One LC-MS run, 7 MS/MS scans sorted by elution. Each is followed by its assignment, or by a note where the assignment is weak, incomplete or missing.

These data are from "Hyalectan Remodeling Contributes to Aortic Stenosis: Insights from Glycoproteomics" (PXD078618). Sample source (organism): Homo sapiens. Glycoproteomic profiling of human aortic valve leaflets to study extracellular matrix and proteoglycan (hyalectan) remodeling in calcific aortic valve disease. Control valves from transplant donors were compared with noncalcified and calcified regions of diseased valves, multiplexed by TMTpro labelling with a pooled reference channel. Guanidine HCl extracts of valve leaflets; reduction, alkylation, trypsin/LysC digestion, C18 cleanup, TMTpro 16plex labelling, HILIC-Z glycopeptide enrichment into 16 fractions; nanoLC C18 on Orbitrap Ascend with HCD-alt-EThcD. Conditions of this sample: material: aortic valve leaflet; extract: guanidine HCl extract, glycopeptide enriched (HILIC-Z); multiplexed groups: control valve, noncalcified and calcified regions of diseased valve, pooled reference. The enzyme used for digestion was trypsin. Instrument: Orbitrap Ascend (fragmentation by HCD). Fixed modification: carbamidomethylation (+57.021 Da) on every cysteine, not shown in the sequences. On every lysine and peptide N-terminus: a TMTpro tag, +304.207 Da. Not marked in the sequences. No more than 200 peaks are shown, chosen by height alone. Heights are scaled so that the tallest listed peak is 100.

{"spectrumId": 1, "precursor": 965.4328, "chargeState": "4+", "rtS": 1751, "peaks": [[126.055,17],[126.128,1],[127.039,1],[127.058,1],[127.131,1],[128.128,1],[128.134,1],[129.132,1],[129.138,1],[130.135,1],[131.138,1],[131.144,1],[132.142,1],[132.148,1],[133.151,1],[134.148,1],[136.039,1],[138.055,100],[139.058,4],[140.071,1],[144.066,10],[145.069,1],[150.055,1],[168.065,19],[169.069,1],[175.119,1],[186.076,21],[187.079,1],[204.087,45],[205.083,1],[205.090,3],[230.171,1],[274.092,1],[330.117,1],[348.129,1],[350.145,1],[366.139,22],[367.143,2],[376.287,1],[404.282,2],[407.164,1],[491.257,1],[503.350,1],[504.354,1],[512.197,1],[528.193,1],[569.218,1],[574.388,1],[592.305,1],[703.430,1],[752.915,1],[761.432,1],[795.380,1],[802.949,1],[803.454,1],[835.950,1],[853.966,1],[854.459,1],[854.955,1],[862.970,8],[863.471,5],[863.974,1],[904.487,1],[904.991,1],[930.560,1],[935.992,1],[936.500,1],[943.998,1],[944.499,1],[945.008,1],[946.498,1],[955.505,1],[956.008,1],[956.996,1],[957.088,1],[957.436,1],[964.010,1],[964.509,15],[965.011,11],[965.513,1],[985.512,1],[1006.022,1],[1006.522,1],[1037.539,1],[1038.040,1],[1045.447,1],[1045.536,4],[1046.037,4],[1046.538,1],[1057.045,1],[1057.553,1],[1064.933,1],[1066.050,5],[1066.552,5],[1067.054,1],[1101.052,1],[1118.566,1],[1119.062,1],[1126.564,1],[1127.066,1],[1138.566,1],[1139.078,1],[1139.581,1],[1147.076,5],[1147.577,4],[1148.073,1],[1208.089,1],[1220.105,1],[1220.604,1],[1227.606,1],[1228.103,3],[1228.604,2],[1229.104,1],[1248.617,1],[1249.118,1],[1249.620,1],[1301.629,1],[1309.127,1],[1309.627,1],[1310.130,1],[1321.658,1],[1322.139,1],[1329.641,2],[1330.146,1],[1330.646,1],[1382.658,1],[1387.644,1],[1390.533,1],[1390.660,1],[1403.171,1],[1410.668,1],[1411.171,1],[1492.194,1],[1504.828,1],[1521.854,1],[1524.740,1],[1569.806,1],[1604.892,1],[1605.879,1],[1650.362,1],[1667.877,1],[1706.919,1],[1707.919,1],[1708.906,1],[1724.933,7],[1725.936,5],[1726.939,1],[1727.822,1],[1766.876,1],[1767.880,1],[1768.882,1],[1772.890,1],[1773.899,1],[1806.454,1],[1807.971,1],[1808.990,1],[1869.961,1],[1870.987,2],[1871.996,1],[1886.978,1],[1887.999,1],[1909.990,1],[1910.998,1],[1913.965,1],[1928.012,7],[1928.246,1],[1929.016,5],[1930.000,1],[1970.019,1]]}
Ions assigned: no ion series assigned
Rank 1: unassigned

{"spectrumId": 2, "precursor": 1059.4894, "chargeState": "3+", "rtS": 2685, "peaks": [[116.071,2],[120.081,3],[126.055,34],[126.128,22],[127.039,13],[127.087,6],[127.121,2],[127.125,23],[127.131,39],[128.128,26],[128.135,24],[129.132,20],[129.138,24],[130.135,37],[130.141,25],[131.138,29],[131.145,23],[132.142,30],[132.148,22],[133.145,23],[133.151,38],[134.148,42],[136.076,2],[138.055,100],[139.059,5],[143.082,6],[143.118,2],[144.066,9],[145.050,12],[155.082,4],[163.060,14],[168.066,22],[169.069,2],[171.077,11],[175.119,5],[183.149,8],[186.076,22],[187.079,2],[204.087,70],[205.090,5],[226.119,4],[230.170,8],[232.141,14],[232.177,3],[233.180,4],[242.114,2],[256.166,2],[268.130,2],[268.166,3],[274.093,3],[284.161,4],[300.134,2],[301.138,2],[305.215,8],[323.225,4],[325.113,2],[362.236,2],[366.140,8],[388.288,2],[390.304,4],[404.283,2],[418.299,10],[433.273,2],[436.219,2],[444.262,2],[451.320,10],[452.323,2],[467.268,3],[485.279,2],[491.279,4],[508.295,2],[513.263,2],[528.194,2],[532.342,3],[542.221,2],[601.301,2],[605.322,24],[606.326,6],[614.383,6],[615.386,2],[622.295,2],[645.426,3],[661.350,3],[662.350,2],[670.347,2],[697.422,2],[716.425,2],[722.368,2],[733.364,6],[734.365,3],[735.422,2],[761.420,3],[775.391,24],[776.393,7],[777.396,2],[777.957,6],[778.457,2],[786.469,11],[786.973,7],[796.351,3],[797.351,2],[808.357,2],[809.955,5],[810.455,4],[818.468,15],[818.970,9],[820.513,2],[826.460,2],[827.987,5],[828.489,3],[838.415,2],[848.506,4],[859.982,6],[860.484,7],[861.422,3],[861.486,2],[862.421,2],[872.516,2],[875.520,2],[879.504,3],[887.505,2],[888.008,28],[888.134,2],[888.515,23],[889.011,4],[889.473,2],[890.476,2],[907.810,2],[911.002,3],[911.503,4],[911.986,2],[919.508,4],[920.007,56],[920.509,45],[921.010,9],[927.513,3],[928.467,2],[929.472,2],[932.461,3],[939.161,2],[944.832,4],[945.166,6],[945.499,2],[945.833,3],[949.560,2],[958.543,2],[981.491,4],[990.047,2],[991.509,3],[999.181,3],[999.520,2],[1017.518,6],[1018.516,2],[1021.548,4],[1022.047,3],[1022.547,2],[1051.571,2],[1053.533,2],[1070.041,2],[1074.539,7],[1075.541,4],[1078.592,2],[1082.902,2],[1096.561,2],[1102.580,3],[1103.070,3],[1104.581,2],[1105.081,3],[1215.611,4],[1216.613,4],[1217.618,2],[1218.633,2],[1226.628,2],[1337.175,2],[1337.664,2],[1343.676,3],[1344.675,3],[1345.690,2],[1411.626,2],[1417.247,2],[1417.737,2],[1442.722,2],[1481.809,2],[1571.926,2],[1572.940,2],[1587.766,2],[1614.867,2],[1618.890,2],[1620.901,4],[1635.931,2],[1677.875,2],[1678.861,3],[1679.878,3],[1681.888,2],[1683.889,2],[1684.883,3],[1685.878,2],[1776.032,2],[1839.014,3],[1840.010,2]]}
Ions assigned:
451.320	y1
614.383	y2
761.420	y3
991.509	y5
418.299	b1
532.342	b2
645.426	b3
875.520	b5
697.422	y3-CH4SO
826.460	y4-CH4SO
927.513	y5-CH4SO
390.304	a1
138.055	oxonium HexNAc fragment
144.066	oxonium HexNAc fragment
168.066	oxonium HexNAc-2H2O
186.076	oxonium HexNAc-H2O
204.087	oxonium HexNAc
366.140	oxonium HexHexNAc
818.468	Y0++
920.007	Y1++
1021.548	Y2++
1102.580	Y3++
1635.931	Y0
1839.014	Y1
136.076	Imm-Y
305.215	intact tag
126.128	reporter
127.121	reporter
127.125	reporter
127.131	reporter
128.128	reporter
128.135	reporter
129.132	reporter
129.138	reporter
130.135	reporter
130.141	reporter
131.138	reporter
131.145	reporter
132.142	reporter
132.148	reporter
133.145	reporter
133.151	reporter
134.148	reporter
139.059	oxonium HexNAc fragment iso1
169.069	oxonium HexNAc-2H2O iso1
187.079	oxonium HexNAc-H2O iso1
205.090	oxonium HexNAc iso1
452.323	y1 iso1
615.386	y2 iso1
818.970	Y0++ iso1
920.509	Y1++ iso1
921.010	Y1++ iso2
1022.047	Y2++ iso1
1022.547	Y2++ iso2
1840.010	Y1 iso1
Rank 1: IN[+1540.5285]ITEM[+15.9949]YK (good)
Calculated mass: 3175.4484 Da
Protein: Thrombospondin type-1 domain-containing protein 4 (THSD4, Q6ZMP0)
Taxon: Homo sapiens

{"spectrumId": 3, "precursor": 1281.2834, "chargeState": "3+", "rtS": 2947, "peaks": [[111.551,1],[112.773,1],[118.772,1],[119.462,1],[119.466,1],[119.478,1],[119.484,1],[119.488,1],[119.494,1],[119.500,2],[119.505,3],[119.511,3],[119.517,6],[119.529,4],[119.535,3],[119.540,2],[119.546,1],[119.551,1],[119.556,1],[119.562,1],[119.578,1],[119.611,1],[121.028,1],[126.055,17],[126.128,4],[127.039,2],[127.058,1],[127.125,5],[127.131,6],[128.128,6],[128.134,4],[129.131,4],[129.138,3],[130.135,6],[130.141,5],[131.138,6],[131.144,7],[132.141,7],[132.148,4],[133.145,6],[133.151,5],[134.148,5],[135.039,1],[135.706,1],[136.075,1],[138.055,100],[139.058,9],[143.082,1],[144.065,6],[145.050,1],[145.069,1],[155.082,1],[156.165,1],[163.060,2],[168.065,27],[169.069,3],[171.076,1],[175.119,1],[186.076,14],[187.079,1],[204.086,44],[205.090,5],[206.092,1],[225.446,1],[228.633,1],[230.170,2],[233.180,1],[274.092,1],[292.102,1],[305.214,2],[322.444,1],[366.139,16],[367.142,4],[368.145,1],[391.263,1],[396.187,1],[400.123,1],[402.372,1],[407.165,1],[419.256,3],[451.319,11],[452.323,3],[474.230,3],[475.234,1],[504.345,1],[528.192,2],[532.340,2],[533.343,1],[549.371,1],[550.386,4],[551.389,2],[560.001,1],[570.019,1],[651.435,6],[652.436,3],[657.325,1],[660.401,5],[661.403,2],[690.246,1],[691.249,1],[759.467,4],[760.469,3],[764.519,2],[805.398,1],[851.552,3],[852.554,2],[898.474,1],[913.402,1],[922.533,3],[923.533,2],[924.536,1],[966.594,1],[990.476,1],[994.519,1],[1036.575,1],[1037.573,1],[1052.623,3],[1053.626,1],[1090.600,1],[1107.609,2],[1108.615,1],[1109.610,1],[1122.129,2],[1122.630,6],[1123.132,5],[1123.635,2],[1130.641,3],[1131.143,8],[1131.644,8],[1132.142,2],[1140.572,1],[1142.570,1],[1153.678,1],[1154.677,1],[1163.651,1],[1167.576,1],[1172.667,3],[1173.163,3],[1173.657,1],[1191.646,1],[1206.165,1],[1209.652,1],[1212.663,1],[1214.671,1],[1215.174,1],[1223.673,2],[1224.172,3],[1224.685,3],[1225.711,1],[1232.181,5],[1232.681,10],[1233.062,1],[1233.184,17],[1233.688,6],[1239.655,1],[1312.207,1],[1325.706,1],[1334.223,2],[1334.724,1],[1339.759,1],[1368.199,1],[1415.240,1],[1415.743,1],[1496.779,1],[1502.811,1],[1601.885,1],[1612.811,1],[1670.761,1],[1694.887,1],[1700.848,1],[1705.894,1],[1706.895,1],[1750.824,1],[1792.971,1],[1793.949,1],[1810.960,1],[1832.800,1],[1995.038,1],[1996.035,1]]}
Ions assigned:
451.319	y1
550.386	y2
651.435	y3
764.519	y4
851.552	y5
1052.623	y7
1153.678	y8
419.256	b1
532.340	b2
660.401	b3
759.467	b4
922.533	b5
1107.609	b7
138.055	oxonium HexNAc fragment
144.065	oxonium HexNAc fragment
168.065	oxonium HexNAc-2H2O
186.076	oxonium HexNAc-H2O
204.086	oxonium HexNAc
366.139	oxonium HexHexNAc
528.192	oxonium Hex2HexNAc
1130.641	Y0++
1232.181	Y1++
305.214	intact tag
126.128	reporter
127.125	reporter
127.131	reporter
128.128	reporter
128.134	reporter
129.131	reporter
129.138	reporter
130.135	reporter
130.141	reporter
131.138	reporter
131.144	reporter
132.141	reporter
132.148	reporter
133.145	reporter
133.151	reporter
134.148	reporter
139.058	oxonium HexNAc fragment iso1
145.069	oxonium HexNAc fragment iso1
169.069	oxonium HexNAc-2H2O iso1
187.079	oxonium HexNAc-H2O iso1
205.090	oxonium HexNAc iso1
206.092	oxonium HexNAc iso2
367.142	oxonium HexHexNAc iso1
368.145	oxonium HexHexNAc iso2
452.323	y1 iso1
533.343	b2 iso1
551.389	y2 iso1
652.436	y3 iso1
661.403	b3 iso1
760.469	b4 iso1
852.554	y5 iso1
923.533	b5 iso1
924.536	b5 iso2
1053.626	y7 iso1
1108.615	b7 iso1
1109.610	b7 iso2
1131.143	Y0++ iso1
1131.644	Y0++ iso2
1132.142	Y0++ iso3
1154.677	y8 iso1
1232.681	Y1++ iso1
1233.184	Y1++ iso2
1233.688	Y1++ iso3
Rank 1: NLQVYN[+1581.5551]ATSNSLTVK (good)
Calculated mass: 3840.8271 Da
Protein: Collagen alpha-1(XII) chain (COL12A1, Q99715)
Taxon: Homo sapiens

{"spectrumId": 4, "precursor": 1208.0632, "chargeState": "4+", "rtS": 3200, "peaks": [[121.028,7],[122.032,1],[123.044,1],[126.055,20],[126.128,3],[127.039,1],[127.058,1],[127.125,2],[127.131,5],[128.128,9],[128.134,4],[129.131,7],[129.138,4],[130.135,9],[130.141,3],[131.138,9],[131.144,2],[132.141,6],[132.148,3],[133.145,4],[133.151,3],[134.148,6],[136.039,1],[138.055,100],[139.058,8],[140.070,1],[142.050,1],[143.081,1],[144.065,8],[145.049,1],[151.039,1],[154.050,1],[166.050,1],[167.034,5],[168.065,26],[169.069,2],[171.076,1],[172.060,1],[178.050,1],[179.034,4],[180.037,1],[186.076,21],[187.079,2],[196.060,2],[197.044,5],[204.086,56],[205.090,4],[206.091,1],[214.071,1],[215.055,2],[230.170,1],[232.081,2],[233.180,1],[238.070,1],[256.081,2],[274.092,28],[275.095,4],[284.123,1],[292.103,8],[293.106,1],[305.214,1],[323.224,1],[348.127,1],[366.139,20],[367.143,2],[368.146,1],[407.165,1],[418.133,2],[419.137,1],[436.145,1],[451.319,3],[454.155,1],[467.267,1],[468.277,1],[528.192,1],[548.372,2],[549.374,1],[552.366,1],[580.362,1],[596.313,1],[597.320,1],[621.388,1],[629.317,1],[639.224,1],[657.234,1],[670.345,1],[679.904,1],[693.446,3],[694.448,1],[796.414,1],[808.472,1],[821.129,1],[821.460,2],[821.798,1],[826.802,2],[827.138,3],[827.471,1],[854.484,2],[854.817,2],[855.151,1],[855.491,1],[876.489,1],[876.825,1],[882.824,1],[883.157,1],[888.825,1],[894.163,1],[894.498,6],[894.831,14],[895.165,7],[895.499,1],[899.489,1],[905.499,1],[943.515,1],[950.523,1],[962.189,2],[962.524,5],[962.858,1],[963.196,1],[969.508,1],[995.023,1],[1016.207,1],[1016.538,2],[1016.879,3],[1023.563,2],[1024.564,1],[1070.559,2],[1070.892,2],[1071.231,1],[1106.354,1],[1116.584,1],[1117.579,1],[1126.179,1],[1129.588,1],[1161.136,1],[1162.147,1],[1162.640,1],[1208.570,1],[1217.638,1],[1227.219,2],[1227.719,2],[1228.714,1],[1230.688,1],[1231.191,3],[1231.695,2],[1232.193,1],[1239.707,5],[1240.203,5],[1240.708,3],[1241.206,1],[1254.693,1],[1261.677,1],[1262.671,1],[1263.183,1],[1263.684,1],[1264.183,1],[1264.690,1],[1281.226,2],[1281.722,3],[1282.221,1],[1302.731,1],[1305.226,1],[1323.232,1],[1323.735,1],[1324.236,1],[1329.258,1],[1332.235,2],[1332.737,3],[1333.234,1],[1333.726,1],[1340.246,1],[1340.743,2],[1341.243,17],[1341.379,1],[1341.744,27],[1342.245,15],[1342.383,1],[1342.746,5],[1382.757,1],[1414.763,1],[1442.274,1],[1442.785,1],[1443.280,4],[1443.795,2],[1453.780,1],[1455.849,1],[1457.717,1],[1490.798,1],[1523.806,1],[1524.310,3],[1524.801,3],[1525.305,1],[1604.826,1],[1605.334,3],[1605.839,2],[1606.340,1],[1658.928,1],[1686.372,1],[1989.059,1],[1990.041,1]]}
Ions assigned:
451.319	y1
693.446	y3
808.472	y4
1023.563	y6
597.320	b2
796.414	b4
138.055	oxonium HexNAc fragment
144.065	oxonium HexNAc fragment
168.065	oxonium HexNAc-2H2O
186.076	oxonium HexNAc-H2O
204.086	oxonium HexNAc
366.139	oxonium HexHexNAc
528.192	oxonium Hex2HexNAc
826.802	Y0+++
894.498	Y1+++
962.189	Y2+++
1016.207	Y3+++
1239.707	Y0++
1341.243	Y1++
1523.806	Y3++
1604.826	Y4++
305.214	intact tag
126.128	reporter
127.125	reporter
127.131	reporter
128.128	reporter
128.134	reporter
129.131	reporter
129.138	reporter
130.135	reporter
130.141	reporter
131.138	reporter
131.144	reporter
132.141	reporter
132.148	reporter
133.145	reporter
133.151	reporter
134.148	reporter
139.058	oxonium HexNAc fragment iso1
169.069	oxonium HexNAc-2H2O iso1
187.079	oxonium HexNAc-H2O iso1
205.090	oxonium HexNAc iso1
206.091	oxonium HexNAc iso2
367.143	oxonium HexHexNAc iso1
368.146	oxonium HexHexNAc iso2
694.448	y3 iso1
827.138	Y0+++ iso1
827.471	Y0+++ iso2
894.831	Y1+++ iso1
895.165	Y1+++ iso2
895.499	Y1+++ iso3
962.524	Y2+++ iso1
962.858	Y2+++ iso2
963.196	Y2+++ iso3
1016.538	Y3+++ iso1
1016.879	Y3+++ iso2
1024.564	y6 iso1
1240.203	Y0++ iso1
1240.708	Y0++ iso2
1241.206	Y0++ iso3
1341.744	Y1++ iso1
1342.245	Y1++ iso2
1342.746	Y1++ iso3
1524.310	Y3++ iso1
1524.801	Y3++ iso2
1525.305	Y3++ iso3
1605.334	Y4++ iso1
1605.839	Y4++ iso2
1606.340	Y4++ iso3
Rank 1: YEQAKNISQDLEK carrying about 2351 Da of N-glycan of unsettled composition (good)

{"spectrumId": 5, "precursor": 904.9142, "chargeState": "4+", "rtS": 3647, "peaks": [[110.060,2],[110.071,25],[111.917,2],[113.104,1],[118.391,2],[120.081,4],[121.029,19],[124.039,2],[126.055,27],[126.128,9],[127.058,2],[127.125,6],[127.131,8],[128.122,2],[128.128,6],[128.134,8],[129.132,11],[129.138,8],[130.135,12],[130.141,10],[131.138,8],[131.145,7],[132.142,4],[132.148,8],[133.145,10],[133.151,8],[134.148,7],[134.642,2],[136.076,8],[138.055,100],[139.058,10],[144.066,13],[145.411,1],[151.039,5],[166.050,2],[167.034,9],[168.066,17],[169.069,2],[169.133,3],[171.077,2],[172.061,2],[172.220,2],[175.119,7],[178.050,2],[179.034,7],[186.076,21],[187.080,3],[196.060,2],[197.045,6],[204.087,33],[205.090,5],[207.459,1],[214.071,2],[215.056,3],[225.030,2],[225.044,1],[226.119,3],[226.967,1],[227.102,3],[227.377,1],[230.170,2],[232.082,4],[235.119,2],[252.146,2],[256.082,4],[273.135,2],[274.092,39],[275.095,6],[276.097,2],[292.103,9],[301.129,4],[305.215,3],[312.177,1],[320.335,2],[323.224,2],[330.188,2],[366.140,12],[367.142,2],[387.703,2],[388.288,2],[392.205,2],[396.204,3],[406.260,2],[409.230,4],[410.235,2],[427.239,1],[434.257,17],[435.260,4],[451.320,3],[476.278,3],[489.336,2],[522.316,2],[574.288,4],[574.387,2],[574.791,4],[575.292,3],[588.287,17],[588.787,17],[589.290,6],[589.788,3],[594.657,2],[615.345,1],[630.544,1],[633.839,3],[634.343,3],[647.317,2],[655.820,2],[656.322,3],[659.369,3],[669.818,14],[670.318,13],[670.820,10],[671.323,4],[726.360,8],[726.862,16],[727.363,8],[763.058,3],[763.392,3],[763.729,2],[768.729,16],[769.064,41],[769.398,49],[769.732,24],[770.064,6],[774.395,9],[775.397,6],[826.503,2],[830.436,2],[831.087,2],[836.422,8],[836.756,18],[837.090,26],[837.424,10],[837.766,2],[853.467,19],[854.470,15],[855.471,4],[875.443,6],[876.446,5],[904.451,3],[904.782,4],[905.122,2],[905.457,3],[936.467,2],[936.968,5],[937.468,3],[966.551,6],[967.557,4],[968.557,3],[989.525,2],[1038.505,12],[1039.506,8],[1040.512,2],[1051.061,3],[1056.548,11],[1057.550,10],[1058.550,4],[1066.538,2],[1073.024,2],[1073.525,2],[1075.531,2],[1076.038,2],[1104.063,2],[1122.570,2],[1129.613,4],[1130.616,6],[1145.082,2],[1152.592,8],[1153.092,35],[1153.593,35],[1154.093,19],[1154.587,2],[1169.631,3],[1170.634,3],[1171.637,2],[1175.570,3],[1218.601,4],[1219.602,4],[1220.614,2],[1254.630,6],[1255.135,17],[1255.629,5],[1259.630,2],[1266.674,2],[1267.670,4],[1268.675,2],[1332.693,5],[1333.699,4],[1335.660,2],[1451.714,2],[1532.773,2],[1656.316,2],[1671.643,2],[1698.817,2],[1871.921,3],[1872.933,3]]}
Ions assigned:
175.119	y1
409.230	y3
522.316	y4
853.467	y7
966.551	y8
1129.613	y9
1266.674	y10
633.839	y10++
434.257	b1
659.369	b3
774.395	b4
875.443	b5
1038.505	b6
1175.570	b7
588.287	b7++
669.818	b8++
1451.714	b9
726.360	b9++
138.055	oxonium HexNAc fragment
144.066	oxonium HexNAc fragment
168.066	oxonium HexNAc-2H2O
186.076	oxonium HexNAc-H2O
204.087	oxonium HexNAc
274.092	oxonium NeuAc-H2O
292.103	oxonium NeuAc
366.140	oxonium HexHexNAc
768.729	Y0+++
836.422	Y1+++
1152.592	Y0++
226.119	int PQ
235.119	int PH
273.135	int YH-CO
301.129	int YH
110.071	Imm-H
120.081	Imm-F
136.076	Imm-Y
305.215	intact tag
126.128	reporter
127.125	reporter
127.131	reporter
128.122	reporter
128.128	reporter
128.134	reporter
129.132	reporter
129.138	reporter
130.135	reporter
130.141	reporter
131.138	reporter
131.145	reporter
132.142	reporter
132.148	reporter
133.145	reporter
133.151	reporter
134.148	reporter
139.058	oxonium HexNAc fragment iso1
169.069	oxonium HexNAc-2H2O iso1
187.080	oxonium HexNAc-H2O iso1
205.090	oxonium HexNAc iso1
275.095	oxonium NeuAc-H2O iso1
276.097	oxonium NeuAc-H2O iso2
367.142	oxonium HexHexNAc iso1
410.235	y3 iso1
435.260	b1 iso1
588.787	b7++ iso1
589.290	b7++ iso2
589.788	b7++ iso3
634.343	y10++ iso1
670.318	b8++ iso1
670.820	b8++ iso2
671.323	b8++ iso3
769.064	Y0+++ iso1
769.398	Y0+++ iso2
769.732	Y0+++ iso3
775.397	b4 iso1
836.756	Y1+++ iso1
837.090	Y1+++ iso2
837.424	Y1+++ iso3
854.470	y7 iso1
855.471	y7 iso2
876.446	b5 iso1
967.557	y8 iso1
968.557	y8 iso2
1039.506	b6 iso1
1040.512	b6 iso2
1130.616	y9 iso1
Rank 1: EPQDTYHYLPFSLPHR with O-linked sugar of composition HexNAc2Hex2NeuAc2 (+1312.455 Da); the site is not settled (good)

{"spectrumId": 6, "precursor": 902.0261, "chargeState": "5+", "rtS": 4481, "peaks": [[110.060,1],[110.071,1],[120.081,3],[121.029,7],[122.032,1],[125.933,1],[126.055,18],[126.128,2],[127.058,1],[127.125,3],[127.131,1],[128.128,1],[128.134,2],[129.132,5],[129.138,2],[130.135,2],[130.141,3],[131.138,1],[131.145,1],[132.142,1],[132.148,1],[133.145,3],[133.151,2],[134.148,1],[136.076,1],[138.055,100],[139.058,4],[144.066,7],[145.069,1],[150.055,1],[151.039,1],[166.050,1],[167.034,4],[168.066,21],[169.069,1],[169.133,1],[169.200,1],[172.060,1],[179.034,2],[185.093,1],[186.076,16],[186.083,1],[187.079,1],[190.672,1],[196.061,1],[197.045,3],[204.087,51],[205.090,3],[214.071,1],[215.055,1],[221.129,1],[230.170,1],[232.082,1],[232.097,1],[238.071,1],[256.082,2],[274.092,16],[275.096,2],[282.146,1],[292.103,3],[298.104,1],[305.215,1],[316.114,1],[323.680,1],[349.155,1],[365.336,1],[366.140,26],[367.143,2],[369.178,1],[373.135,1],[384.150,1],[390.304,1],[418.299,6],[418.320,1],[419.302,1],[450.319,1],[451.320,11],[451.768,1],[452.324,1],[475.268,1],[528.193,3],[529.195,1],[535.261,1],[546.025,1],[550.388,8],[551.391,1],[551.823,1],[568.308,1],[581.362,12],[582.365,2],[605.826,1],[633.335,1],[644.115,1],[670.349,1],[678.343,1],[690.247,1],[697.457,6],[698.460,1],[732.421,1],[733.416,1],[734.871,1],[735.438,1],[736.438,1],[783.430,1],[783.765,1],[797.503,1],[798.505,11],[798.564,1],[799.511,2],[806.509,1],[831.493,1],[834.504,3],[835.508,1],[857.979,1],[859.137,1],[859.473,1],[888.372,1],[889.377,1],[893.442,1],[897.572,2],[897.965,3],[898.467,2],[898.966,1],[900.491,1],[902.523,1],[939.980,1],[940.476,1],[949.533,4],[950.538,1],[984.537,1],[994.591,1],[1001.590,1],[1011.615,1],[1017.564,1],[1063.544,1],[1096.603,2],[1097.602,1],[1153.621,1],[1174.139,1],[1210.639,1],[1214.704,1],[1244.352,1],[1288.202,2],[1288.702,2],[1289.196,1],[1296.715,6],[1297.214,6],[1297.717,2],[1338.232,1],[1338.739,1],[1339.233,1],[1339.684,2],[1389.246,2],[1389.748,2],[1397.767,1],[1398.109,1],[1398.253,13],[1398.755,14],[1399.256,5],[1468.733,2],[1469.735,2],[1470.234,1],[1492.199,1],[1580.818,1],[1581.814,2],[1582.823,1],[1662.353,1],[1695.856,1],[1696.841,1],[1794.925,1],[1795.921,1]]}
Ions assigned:
451.320	y1
550.388	y2
697.457	y3
798.505	y4
897.572	y5
1011.615	y6
418.299	b1
581.362	b2
735.438	b4
834.504	b5
949.533	b6
1096.603	b7
1339.684	b10
1468.733	b11
1581.814	b12
1695.856	b13
1794.925	b14
390.304	a1
806.509	a5
138.055	oxonium HexNAc fragment
144.066	oxonium HexNAc fragment
168.066	oxonium HexNAc-2H2O
186.076	oxonium HexNAc-H2O
204.087	oxonium HexNAc
274.092	oxonium NeuAc-H2O
292.103	oxonium NeuAc
366.140	oxonium HexHexNAc
528.193	oxonium Hex2HexNAc
1296.715	Y0++
1398.253	Y1++
298.104	int GEE-H2O
316.114	int GEE
369.178	int PGVD
373.135	int GGEE
120.081	Imm-F
305.215	intact tag
126.128	reporter
127.125	reporter
127.131	reporter
128.128	reporter
128.134	reporter
129.132	reporter
129.138	reporter
130.135	reporter
130.141	reporter
131.138	reporter
131.145	reporter
132.142	reporter
132.148	reporter
133.145	reporter
133.151	reporter
134.148	reporter
139.058	oxonium HexNAc fragment iso1
145.069	oxonium HexNAc fragment iso1
169.069	oxonium HexNAc-2H2O iso1
187.079	oxonium HexNAc-H2O iso1
205.090	oxonium HexNAc iso1
275.096	oxonium NeuAc-H2O iso1
367.143	oxonium HexHexNAc iso1
419.302	b1 iso1
452.324	y1 iso1
529.195	oxonium Hex2HexNAc iso1
551.391	y2 iso1
582.365	b2 iso1
698.460	y3 iso1
736.438	b4 iso1
799.511	y4 iso1
835.508	b5 iso1
950.538	b6 iso1
1097.602	b7 iso1
1297.214	Y0++ iso1
1297.717	Y0++ iso2
1398.755	Y1++ iso1
1399.256	Y1++ iso2
1469.735	b11 iso1
1582.823	b12 iso1
1795.921	b14 iso1
Rank 1: IYPGVDFGGEELN[+1913.6770]VTFVK (good)
Calculated mass: 4505.0903 Da
Protein: Plasma kallikrein (KLKB1, P03952)
Taxon: Homo sapiens

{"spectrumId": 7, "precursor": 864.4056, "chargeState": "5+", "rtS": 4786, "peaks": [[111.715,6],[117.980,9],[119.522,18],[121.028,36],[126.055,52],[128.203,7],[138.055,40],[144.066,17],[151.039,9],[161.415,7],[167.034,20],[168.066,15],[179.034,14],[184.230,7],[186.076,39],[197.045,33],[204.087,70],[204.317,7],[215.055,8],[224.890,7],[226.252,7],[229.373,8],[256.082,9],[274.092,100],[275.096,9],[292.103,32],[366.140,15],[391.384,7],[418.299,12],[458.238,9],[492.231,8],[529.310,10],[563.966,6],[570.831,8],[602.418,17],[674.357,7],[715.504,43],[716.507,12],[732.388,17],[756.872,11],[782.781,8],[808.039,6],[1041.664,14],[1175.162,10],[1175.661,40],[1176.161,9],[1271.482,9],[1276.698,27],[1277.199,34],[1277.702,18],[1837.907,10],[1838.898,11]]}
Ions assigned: no ion series assigned
Rank 1: unassigned